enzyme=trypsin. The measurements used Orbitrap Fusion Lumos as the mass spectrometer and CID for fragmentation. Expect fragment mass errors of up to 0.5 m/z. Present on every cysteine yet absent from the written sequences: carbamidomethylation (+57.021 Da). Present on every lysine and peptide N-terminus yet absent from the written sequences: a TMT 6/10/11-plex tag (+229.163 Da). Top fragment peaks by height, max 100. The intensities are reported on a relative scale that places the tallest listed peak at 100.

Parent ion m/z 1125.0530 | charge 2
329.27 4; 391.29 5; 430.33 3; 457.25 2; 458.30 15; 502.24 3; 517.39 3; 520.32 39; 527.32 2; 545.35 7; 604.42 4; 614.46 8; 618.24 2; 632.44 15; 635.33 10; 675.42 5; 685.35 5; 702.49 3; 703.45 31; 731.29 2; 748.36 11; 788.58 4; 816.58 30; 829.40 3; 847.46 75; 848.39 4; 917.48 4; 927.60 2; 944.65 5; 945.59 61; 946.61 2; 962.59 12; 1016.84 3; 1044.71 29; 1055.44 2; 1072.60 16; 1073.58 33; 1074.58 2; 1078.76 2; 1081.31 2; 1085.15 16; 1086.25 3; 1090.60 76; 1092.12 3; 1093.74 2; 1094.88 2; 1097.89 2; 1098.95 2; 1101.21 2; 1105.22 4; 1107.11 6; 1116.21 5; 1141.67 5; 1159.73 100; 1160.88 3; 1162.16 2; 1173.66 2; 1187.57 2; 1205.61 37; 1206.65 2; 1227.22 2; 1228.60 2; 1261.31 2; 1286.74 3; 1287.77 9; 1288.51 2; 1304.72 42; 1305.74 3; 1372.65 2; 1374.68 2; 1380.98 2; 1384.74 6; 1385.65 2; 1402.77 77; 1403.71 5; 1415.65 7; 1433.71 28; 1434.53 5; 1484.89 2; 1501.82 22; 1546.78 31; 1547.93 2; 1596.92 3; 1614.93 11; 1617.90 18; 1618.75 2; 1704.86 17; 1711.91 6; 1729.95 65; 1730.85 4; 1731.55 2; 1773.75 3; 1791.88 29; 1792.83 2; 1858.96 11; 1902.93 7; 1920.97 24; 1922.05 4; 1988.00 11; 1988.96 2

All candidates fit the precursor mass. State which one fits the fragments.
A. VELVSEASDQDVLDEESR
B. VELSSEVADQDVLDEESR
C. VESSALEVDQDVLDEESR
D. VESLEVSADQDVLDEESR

Best fit: C
Matched ions (b and y): 22 for A, 22 for B, 31 for C and 23 for D.

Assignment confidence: confident
Annotated peaks: 329.27 [b1], 391.29 [y3], 430.33 [a2], 458.30 [b2], 502.24 [y4-18], 517.39 [a3], 520.32 [y4], 527.32 [b3-18], 545.35 [b3], 604.42 [a4], 614.46 [b4-18], 632.44 [b4], 635.33 [y5], 675.42 [a5], 685.35 [b5-18], 703.45 [b5], 748.36 [y6], 788.58 [a6], 816.58 [b6], 829.40 [y7-18], 847.46 [y7], 848.39 [y7 13C], 927.60 [b7-18], 944.65 [y8-18], 945.59 [b7], 946.61 [b7 13C], 962.59 [y8], 1044.71 [b8], 1072.60 [y9-18], 1073.58 [y9-17], 1074.58 [y9-17 13C], 1090.60 [y9], 1116.21 [p-18^2], 1141.67 [b9-18], 1159.73 [b9], 1160.88 [b9 13C], 1187.57 [y10-18], 1205.61 [y10], 1206.65 [y10 13C], 1286.74 [y11-18], 1287.77 [b10], 1304.72 [y11], 1305.74 [y11 13C], 1384.74 [b11-18], 1402.77 [b11], 1403.71 [b11 13C], 1415.65 [y12-18], 1433.71 [y12], 1434.53 [y12 13C], 1501.82 [b12], 1546.78 [y13], 1547.93 [y13 13C], 1596.92 [b13-18], 1614.93 [b13], 1617.90 [y14], 1618.75 [y14 13C], 1704.86 [y15], 1711.91 [b14-18], 1729.95 [b14], 1730.85 [b14 13C], 1791.88 [y16], 1792.83 [y16 13C], 1858.96 [b15], 1902.93 [y17-18], 1920.97 [y17], 1922.05 [y17 13C], 1988.00 [b16], 1988.96 [b16 13C]